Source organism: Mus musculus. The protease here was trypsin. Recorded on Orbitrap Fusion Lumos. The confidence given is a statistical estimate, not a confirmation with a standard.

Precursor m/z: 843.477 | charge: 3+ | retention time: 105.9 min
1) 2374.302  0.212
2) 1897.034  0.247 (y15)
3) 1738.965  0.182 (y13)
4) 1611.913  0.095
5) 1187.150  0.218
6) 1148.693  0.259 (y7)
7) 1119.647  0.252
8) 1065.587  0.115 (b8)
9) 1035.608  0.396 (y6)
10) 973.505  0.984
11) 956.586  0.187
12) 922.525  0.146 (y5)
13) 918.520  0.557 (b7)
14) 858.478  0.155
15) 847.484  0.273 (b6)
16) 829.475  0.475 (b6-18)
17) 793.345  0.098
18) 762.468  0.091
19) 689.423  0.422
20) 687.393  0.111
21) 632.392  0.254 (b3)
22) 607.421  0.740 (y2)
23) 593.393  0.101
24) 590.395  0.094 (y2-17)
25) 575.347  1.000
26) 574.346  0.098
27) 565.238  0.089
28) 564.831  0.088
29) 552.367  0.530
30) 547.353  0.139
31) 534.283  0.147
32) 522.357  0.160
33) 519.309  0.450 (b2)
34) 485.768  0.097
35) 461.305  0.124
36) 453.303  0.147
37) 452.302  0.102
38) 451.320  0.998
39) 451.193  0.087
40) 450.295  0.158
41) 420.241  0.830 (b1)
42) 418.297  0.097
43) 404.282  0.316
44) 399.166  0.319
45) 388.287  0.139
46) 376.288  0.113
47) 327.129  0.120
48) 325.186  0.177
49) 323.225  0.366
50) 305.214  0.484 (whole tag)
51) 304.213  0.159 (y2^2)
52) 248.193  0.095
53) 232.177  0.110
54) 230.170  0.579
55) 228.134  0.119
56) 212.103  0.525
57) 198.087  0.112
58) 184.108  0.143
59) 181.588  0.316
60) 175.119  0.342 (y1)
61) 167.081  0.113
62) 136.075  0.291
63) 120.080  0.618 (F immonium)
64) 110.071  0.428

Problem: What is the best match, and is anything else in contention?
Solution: {"(tmtpro)-DVLGTGAFSEVILAEDK(tmtpro)R": "almost certain, 99%"}

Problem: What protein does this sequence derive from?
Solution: Calcium/calmodulin-dependent protein kinase type 1 (Camk1, Q91YS8), residues 24 to 41.

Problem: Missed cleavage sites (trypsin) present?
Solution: Yes; the enzyme missed 1, after K17.